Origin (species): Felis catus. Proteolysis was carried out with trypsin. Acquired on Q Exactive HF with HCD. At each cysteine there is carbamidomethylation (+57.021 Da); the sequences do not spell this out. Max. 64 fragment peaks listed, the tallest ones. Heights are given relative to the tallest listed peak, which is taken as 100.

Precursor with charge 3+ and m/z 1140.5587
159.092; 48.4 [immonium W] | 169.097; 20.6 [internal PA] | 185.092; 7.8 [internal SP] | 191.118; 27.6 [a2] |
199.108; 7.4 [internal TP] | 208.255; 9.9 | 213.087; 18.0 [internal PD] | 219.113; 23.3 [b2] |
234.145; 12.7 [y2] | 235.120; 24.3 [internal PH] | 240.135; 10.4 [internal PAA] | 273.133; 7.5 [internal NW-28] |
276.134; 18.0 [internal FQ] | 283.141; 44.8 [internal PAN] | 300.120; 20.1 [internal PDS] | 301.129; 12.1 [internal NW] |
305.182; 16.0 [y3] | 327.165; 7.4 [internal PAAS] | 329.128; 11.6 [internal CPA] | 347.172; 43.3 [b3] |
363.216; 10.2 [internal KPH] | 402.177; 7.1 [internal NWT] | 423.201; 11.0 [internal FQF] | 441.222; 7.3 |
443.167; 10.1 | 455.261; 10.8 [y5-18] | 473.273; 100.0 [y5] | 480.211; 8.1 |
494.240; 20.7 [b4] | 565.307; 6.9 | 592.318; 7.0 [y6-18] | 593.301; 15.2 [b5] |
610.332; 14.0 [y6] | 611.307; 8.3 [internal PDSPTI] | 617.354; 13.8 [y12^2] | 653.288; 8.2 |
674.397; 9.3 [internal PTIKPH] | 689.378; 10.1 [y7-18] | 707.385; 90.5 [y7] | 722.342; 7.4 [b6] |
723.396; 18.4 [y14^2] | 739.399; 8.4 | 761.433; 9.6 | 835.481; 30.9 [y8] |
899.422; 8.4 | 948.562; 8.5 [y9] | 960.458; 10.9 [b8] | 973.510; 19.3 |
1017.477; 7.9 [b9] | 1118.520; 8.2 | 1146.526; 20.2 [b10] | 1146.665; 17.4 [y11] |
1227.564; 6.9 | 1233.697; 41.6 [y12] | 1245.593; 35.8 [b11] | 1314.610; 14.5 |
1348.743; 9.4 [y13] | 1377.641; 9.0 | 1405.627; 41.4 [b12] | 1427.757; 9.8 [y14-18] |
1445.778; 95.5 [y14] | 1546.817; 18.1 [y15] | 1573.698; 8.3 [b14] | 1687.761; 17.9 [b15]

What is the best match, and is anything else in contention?
AFQFVETHGEVCPANWTPDSPTIKPHPAASK
Estimated confidence: near certain, 99%
Next best: none

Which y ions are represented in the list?
y2, y3, y5, y6, y7, y8, y9, y11, y12, y13, y14 and y15.

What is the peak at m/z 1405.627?
The annotation at m/z 1405.627 is b12, which stands for the first 12 residues (AFQFVETHGEVC), charge 1+.